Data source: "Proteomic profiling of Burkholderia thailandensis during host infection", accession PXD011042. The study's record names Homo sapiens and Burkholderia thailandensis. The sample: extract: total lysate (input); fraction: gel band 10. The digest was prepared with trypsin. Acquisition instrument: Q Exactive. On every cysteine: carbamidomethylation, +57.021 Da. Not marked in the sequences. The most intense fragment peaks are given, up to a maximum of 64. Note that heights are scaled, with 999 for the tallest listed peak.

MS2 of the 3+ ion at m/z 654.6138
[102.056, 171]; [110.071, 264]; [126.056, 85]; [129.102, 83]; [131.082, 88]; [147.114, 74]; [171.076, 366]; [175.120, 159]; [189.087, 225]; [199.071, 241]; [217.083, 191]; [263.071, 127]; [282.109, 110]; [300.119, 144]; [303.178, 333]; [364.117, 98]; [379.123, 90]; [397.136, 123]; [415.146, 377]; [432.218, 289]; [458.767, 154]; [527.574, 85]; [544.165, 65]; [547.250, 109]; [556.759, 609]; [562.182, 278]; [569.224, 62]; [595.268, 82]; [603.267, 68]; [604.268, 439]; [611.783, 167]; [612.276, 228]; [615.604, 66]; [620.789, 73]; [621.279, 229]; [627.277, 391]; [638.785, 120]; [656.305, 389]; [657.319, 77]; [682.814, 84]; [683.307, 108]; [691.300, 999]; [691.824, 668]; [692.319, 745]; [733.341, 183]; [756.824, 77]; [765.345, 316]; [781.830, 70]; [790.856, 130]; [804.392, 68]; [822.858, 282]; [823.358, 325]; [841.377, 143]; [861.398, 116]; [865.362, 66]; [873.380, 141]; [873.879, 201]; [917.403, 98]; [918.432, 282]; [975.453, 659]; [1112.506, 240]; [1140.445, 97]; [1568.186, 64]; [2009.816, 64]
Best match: ESTDM(ox)AAQHGGGLSGDEQR
Match confidence: very strong
Other possibilities: nothing close
Mass error: +0.8 ppm
Bonds covered: 17 of 18
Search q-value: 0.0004
Source protein: Lipoprotein (C7S16_3675, A0AAW9CTU5)
Location: 66-84
Neutral mass: 1960.820 Da
Residues whose order the peaks leave open: E1-S2
Ion assignments:
691.300 y6
691.824 y14 2+
975.453 y10
556.759 y11 2+
604.268 y5
656.305 y13 2+
415.146 b4-H2O
303.178 y2
823.358 y16 2+ M+1
765.345 y15 2+
432.218 y3
822.858 y16 2+
918.432 y9
562.182 b5-H2O
110.071 imm H
199.071 b2-H2O
1112.506 y11
612.276 y12-NH3 2+
189.087 a2
873.879 y17 2+ M+1
217.083 b2
733.341 y15-CH4SO 2+
102.056 a1
611.783 y12-H2O 2+
175.120 y1
300.119 b3-H2O
841.377 y17-CH4SO 2+
873.380 y17 2+
790.856 y16-CH4SO 2+
263.071 internal DM(ox)
861.398 y8
547.250 y4
683.307 y14-NH3 2+
364.117 internal TDM(ox)
1140.445 b12-H2O
682.814 y14-H2O 2+
756.824 y15-NH3 2+
620.789 y12 2+
804.392 y7